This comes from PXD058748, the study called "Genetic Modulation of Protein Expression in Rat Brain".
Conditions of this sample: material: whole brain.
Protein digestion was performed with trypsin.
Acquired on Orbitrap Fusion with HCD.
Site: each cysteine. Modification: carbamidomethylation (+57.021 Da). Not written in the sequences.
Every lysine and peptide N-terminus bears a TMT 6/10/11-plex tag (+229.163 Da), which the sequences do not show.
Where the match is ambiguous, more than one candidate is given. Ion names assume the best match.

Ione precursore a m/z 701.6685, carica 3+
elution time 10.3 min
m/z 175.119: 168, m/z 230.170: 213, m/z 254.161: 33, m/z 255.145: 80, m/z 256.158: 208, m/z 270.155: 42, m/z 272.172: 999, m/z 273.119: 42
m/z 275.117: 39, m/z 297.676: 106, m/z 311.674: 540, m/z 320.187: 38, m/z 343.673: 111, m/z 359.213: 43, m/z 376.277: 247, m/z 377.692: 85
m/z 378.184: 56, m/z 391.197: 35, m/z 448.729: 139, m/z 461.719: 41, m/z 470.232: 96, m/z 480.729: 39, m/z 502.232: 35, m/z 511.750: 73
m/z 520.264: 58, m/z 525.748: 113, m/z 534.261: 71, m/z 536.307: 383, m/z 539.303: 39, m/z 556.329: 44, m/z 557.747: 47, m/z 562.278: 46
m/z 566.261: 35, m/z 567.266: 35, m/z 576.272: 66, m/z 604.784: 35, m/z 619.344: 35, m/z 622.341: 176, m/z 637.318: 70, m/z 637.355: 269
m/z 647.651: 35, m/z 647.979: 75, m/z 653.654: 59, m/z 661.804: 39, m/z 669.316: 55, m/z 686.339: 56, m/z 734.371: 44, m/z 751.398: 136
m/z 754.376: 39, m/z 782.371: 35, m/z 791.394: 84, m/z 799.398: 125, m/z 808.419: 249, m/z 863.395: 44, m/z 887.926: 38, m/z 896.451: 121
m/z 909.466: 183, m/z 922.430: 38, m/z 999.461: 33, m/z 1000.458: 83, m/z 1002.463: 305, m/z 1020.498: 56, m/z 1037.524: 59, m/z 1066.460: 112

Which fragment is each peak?
  376.277 y1
  536.307 y2
  637.355 y3
  751.398 y4
  808.419 y5
  909.466 y6
  1037.524 y7
  359.213 b1
  1066.460 b6
  619.344 y3-H2O
  734.371 y4-NH3
  791.394 y5-NH3
  1020.498 y7-NH3
  539.303 b3-CH4SO
  686.339 b4-CH4SO
  273.119 int(TGN)
  230.170 whole tag

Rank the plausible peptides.
EM(+15.99)PM(+15.99)CRQTGNTCK (confidence 99%)

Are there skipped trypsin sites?
1, on the C-terminal side of R6.